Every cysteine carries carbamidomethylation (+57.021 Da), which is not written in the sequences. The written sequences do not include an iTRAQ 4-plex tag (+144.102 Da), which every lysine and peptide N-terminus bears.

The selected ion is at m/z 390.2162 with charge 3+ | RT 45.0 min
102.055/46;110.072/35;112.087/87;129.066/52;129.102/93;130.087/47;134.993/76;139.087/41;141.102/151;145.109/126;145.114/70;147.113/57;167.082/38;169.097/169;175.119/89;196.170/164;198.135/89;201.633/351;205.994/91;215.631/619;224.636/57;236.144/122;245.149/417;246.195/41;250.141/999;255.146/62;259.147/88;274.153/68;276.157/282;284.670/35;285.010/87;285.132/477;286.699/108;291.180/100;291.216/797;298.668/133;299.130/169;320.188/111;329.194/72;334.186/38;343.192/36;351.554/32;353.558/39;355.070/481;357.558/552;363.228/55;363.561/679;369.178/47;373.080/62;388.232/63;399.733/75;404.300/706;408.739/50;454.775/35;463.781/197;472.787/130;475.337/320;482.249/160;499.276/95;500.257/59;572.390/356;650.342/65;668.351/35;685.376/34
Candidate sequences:
- ERS[+79.9663]PALK | 99%
Modifications: phosphorylation on S3
Mass error: +0.9 ppm
Explained intensity: 50%
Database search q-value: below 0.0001
Protein: Thyroid hormone receptor-associated protein 3 (Thrap3, Q569Z6)
Location: 246-252
Observed mass: 1167.627 Da
Annotation:
102.055/46 immonium E;110.072/35 ?;112.087/87 immonium R-NH3;129.066/52 ?;129.102/93 ?;130.087/47 ?;134.993/76 ?;139.087/41 ?;141.102/151 internal-PA-CO;145.109/126 cleaved tag;145.114/70 ?;147.113/57 ?;167.082/38 ?;169.097/169 internal-PA;175.119/89 ?;196.170/164 ?;198.135/89 ?;201.633/351 ?;205.994/91 ?;215.631/619 b2++;224.636/57 ?;236.144/122 ?;245.149/417 ?;246.195/41 ?;250.141/999 b3-H3PO4++;255.146/62 ?;259.147/88 ?;274.153/68 b1;276.157/282 ?;284.670/35 ?;285.010/87 ?;285.132/477 ?;286.699/108 y4++;291.180/100 ?;291.216/797 y1;298.668/133 b4-H3PO4++;299.130/169 b3++;320.188/111 ?;329.194/72 ?;334.186/38 b5-H3PO4++;343.192/36 ?;351.554/32 ?;353.558/39 ?;355.070/481 ?;357.558/552 prec-H3PO4+++;363.228/55 ?;363.561/679 ?;369.178/47 ?;373.080/62 ?;388.232/63 ?;399.733/75 ?;404.300/706 y2;408.739/50 ?;454.775/35 ?;463.781/197 ?;472.787/130 ?;475.337/320 y3;482.249/160 ?;499.276/95 b3-H3PO4;500.257/59 ?;572.390/356 y4;650.342/65 ?;668.351/35 ?;685.376/34 ?

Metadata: Sample organism: Mus musculus. Sample conditions: material: primary astrocytes; extract: singly phosphorylated peptides; fraction: 2. enzyme=trypsin. Spectra were acquired on Q Exactive.